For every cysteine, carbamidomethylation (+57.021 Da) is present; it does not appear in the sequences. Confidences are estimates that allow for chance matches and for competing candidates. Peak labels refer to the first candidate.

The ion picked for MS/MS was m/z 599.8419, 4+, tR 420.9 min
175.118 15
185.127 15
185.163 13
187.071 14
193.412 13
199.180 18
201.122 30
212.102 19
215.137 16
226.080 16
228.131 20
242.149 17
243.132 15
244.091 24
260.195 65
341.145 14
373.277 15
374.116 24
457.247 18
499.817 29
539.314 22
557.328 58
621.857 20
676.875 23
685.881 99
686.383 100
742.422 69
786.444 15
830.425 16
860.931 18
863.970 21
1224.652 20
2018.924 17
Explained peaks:
mz,ion
185.127,internal LA
215.137,internal IT
226.080,internal NE-H2O
228.131,internal IN
242.149,internal GLA
243.132,internal EI
244.091,internal NE
260.195,y2
373.277,y3
457.247,b8²⁺
499.817,y9²⁺
539.314,b5-H2O
557.328,b5
676.875,y12-H2O²⁺
685.881,y12²⁺
686.383,y12²⁺ iso1
742.422,y13²⁺
863.970,y15²⁺
Putative IDs:
* KVDITINEIEQDLRDGLALIK - 90%
Monoisotopic mass: 2395.3322 Da | Backbone bonds with an ion: 7 of 20 | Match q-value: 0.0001 | Residues the ladder does not order: K1-T5, N7-E8, E10-D12, L13-A18, I20-K21

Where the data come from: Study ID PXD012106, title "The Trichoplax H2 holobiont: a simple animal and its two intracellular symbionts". The sample comes from Trichoplax sp. H2. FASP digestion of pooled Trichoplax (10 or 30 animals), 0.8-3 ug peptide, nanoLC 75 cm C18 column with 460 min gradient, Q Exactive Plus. The sample: material: whole animals. The peptides come from proteins digested with trypsin. Fragmentation | HCD.